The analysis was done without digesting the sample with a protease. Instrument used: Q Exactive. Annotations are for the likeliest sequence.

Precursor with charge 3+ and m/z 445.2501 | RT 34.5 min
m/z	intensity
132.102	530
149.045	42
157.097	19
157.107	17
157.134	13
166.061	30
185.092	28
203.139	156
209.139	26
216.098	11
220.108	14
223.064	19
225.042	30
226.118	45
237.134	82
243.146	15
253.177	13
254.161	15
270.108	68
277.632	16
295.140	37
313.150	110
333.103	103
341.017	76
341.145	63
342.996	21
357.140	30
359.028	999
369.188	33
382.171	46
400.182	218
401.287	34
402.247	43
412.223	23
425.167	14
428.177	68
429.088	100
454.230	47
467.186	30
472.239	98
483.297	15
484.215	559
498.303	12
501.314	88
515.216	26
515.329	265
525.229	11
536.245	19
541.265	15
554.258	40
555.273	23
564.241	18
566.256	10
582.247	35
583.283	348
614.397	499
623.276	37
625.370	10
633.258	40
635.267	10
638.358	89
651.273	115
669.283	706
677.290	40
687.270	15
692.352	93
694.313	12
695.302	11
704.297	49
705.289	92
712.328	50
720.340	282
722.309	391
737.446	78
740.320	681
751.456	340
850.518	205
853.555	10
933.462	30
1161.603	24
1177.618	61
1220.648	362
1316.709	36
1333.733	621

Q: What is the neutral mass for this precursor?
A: 1332.728 Da, where the mass equals 3 times (m/z − 1.00728).

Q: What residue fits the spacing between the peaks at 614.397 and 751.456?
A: The gap equals 137.059 and corresponds to histidine (H), which has a residue mass of 137.059.

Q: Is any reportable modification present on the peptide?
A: None.

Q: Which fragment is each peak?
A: 132.102 y1 +L; 401.287 y3 +IR; 515.329 y4 +N; 614.397 y5 +V; 751.456 y6 +H; 850.518 y7 +V; 254.161 b2 +RP; 369.188 b3 +D; 484.215 b4 +D; 583.283 b5 +V; 720.340 b6 +H; 498.303 y4-NH3; 237.134 b2-NH3; 467.186 b4-NH3; 566.256 b5-NH3; 1333.733 parent; 564.241 int. PDDVH

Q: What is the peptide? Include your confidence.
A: {"RPDDVHVNIRL": "99%"}

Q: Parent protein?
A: RanBP2-like and GRIP domain-containing protein 3 (RGPD3, A6NKT7), residues 161 to 171; it is shared, with other genes numbering 4.

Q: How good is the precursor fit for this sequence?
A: m/z calculated: 445.2494. Resulting error: +1.7 ppm.